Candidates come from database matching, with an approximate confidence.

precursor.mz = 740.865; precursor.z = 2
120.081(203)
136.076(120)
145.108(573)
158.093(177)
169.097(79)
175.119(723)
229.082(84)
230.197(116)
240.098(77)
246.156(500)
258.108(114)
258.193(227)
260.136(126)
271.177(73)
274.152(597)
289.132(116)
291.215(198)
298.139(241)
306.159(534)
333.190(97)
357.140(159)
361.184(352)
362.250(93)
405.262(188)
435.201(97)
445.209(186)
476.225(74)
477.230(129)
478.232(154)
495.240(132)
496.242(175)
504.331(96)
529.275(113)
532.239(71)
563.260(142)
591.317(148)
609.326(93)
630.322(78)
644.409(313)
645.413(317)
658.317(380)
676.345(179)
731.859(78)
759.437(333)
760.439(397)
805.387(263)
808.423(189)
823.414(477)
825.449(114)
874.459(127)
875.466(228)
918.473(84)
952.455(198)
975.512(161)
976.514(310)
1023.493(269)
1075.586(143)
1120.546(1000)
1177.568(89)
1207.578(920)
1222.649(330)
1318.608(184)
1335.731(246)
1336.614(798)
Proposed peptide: [iTRAQ4plex]-ESPAEFLQEMR (99%)
Mods: an iTRAQ 4-plex tag on the N-terminus | Molecular formula: C61[13C]3H101N16[15N]O21S | Theoretical neutral mass: 1479.7150 Da | Explained intensity: 57% | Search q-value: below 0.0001 | Order not fixed by the main ion series: none
Peak assignments:
120.081  imm(F)
145.108  whole tag
158.093  y1-NH3
169.097  int. PA
175.119  y1
240.098  int. QE-H2O
246.156  a1
258.108  int. QE
274.152  b1
289.132  y2-NH3
298.139  int. PAE
306.159  y2
333.190  a2
361.184  b2
435.201  y3
445.209  int. PAEF
529.275  b4
563.260  y4
630.322  a5
658.317  b5
676.345  y5
731.859  prec-H2O^2+
805.387  b6
823.414  y6
918.473  b7
952.455  y7
1023.493  y8
1120.546  y9
1207.578  y10

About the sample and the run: Sampled organism(s): Mus musculus. Sample details: material: sperm; itraq mix: Cmtm4 knockout and wild type. For digestion, trypsin was used. Instrument | Q Exactive.